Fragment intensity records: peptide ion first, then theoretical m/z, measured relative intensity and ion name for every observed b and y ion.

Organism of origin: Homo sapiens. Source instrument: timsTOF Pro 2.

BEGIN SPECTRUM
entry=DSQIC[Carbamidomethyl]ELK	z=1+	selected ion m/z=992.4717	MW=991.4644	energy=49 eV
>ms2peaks
331.125 29 <b(3)>
389.239 27 <y(3)>
549.270 66 <y(4)>
604.240 52 <b(5)>
662.354 85 <y(5)>
733.282 100 <b(6)>
846.366 32 <b(7)>
END SPECTRUM

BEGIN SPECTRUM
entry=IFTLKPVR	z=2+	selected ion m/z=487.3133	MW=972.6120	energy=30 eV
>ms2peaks
261.160 9 <b(2)>
274.187 8 <y(2)>
362.207 10 <b(3)>
371.240 36 <y(3)>
499.335 63 <y(4)>
612.419 43 <y(5)>
713.467 100 <y(6)>
860.535 47 <y(7)>
END SPECTRUM

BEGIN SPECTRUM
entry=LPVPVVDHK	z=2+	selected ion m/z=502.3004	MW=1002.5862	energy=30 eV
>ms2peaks
211.144 97 <b(2)>
310.213 79 <b(3)>
399.199 48 <y(3)>
506.334 100 <b(5)>
605.402 50 <b(6)>
694.388 64 <y(6)>
END SPECTRUM

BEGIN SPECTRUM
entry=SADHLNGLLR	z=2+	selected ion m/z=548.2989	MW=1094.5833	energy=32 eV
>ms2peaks
411.162 33 <b(4)>
458.309 35 <y(4)>
524.246 10 <b(5)>
572.352 47 <y(5)>
638.289 2 <b(6)>
685.436 100 <y(6)>
808.395 25 <b(8)>
822.494 21 <y(7)>
937.521 19 <y(8)>
END SPECTRUM

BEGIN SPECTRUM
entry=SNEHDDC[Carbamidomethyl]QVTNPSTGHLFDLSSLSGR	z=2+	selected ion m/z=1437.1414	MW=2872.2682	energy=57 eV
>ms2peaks
468.184 84 <b(4)>
583.211 59 <b(5)>
606.321 57 <y(6)>
698.238 71 <b(6)>
719.405 89 <y(7)>
834.432 41 <y(8)>
981.500 42 <y(9)>
1085.395 30 <b(9)>
1186.443 71 <b(10)>
1300.486 100 <b(11)>
END SPECTRUM

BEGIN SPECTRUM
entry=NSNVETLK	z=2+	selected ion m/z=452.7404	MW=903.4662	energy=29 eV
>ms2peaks
361.245 69 <y(3)>
490.287 61 <y(4)>
589.356 39 <y(5)>
703.398 100 <y(6)>
790.430 71 <y(7)>
END SPECTRUM

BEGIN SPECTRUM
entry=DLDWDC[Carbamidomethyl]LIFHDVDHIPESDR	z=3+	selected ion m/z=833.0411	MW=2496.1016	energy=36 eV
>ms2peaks
344.145 54 <b(3)>
530.225 39 <b(4)>
534.259 87 <y(9)^2>
603.273 100 <y(5)>
660.302 71 <y(11)^2>
733.837 98 <y(12)^2>
790.379 67 <y(13)^2>
853.416 50 <y(7)>
891.383 72 <b(14)^2>
984.449 70 <y(16)^2>
1135.003 56 <y(18)^2>
END SPECTRUM

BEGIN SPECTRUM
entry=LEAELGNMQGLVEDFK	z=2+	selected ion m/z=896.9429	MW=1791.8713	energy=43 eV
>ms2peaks
243.134 32 <b(2)>
294.181 35 <y(2)>
314.171 56 <b(3)>
409.208 37 <y(3)>
443.214 96 <b(4)>
538.251 78 <y(4)>
556.298 26 <b(5)>
613.319 15 <b(6)>
637.319 58 <y(5)>
727.362 7 <b(7)>
750.403 21 <y(6)>
807.425 100 <y(7)>
858.403 21 <b(8)>
935.483 77 <y(8)>
986.461 11 <b(9)>
1043.483 10 <b(10)>
1066.524 32 <y(9)>
1156.567 7 <b(11)>
1180.567 22 <y(10)>
1237.588 100 <y(11)>
1255.635 6 <b(12)>
1350.672 29 <y(12)>
1384.678 5 <b(13)>
1479.715 5 <y(13)>
1499.705 4 <b(14)>
1550.752 4 <y(14)>
END SPECTRUM

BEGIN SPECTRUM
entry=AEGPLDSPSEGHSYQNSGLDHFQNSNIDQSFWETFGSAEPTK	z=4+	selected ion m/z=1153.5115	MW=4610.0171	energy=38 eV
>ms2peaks
345.177 40 <y(7)^2>
345.213 63 <y(3)>
468.245 39 <b(5)>
469.235 63 <y(9)^2>
474.256 66 <y(4)>
533.756 31 <y(10)^2>
545.293 32 <y(5)>
583.272 32 <b(6)>
626.796 37 <y(11)^2>
632.325 49 <y(6)>
670.304 39 <b(7)>
689.346 100 <y(7)>
700.330 41 <y(12)^2>
767.357 22 <b(8)>
807.875 34 <y(14)^2>
836.415 57 <y(8)>
937.463 49 <y(9)>
1066.505 52 <y(10)>
1163.504 45 <b(22)^2>
1177.512 35 <b(12)>
1252.584 24 <y(11)>
1285.583 51 <y(22)^2>
1399.638 21 <y(24)^2>
1399.653 29 <y(12)>
END SPECTRUM

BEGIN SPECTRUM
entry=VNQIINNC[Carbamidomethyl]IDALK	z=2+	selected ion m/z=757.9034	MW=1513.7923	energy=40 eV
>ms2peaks
260.197 81 <y(2)>
342.177 100 <b(3)>
455.261 73 <b(4)>
719.376 37 <y(6)>
833.419 40 <y(7)>
947.461 30 <y(8)>
1060.546 44 <y(9)>
1173.630 74 <y(10)>
END SPECTRUM